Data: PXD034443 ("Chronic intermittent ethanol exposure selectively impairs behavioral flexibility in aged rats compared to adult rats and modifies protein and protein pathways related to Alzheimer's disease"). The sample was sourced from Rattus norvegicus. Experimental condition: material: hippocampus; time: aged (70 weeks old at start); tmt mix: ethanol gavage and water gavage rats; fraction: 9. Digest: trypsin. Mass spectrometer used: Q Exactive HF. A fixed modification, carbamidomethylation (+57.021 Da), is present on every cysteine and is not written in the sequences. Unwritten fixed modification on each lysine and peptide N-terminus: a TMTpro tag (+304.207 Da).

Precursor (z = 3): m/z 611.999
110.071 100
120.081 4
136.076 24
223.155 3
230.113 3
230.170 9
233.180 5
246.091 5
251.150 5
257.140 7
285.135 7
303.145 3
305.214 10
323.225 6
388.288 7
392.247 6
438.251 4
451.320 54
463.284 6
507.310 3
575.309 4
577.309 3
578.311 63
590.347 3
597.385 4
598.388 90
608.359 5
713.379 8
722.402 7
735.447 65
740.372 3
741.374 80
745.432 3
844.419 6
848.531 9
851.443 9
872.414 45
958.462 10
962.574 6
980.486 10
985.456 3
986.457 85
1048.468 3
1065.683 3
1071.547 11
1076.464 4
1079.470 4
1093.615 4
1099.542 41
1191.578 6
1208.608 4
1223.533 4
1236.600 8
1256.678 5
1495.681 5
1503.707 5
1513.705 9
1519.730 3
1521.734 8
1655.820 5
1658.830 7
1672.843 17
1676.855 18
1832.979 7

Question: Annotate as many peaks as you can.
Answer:
* 451.320 = y1+
* 598.388 = y2+
* 735.447 = y3+
* 848.531 = y4+
* 962.574 = y5+
* 1093.615 = y6+
* 1256.678 = y7+
* 392.247 = b1+
* 463.284 = b2+
* 578.311 = b3+
* 741.374 = b4+
* 872.414 = b5+
* 986.457 = b6+
* 1099.542 = b7+
* 1236.600 = b8+
* 713.379 = a4+
* 844.419 = a5+
* 958.462 = a6+
* 1071.547 = a7+
* 1208.608 = a8+
* 223.155 = internal LH-CO
* 246.091 = internal MN
* 251.150 = internal LH
* 257.140 = internal HF-CO
* 285.135 = internal HF
* 110.071 = Imm-H
* 120.081 = Imm-F
* 136.076 = Imm-Y
* 305.214 = cleaved tag

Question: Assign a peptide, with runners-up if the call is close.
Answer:
#1 SADYMNLHFK	confident

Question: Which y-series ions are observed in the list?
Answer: y1, y2, y3, y4, y5, y6 and y7.

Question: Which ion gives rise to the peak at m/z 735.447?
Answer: The ion y3+ accounts for m/z 735.447: the last 3 residues (HFK), charge 1+.